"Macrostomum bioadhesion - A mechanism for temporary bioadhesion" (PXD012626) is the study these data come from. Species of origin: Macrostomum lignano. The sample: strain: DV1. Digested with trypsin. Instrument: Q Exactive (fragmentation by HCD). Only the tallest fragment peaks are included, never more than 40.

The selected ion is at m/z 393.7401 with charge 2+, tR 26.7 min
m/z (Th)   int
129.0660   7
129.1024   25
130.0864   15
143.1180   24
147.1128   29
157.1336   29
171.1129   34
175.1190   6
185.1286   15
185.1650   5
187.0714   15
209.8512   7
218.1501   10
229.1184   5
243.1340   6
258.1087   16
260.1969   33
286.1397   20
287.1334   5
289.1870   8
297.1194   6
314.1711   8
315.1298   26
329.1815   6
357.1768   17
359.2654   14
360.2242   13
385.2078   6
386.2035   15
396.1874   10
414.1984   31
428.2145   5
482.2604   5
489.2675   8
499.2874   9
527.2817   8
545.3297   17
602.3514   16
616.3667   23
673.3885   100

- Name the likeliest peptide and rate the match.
  LGAGEVIK (fairly confident, 95%)

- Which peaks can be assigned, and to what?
  673.3885	y7
171.1129	b2
260.1969	y2
147.1128	y1
315.1298	internal-GAGE
129.1024	y1-H2O
143.1180	a2
616.3667	y6
286.1397	internal-GEV
545.3297	y5
357.1768	internal-AGEV
258.1087	internal-AGE
130.0864	y1-NH3
187.0714	internal-GE
359.2654	y3
499.2874	a6
527.2817	b6
129.0660	internal-GA
229.1184	internal-EV
428.2145	b5

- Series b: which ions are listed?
  b2, b5 and b6.

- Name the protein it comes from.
  peptidylprolyl isomerase (BOX15_Mlig028979g1, A0A267F7U4), residues 51 to 58.

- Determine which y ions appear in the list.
  y1, y2, y3, y5, y6 and y7.

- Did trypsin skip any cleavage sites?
  Missed sites: 0.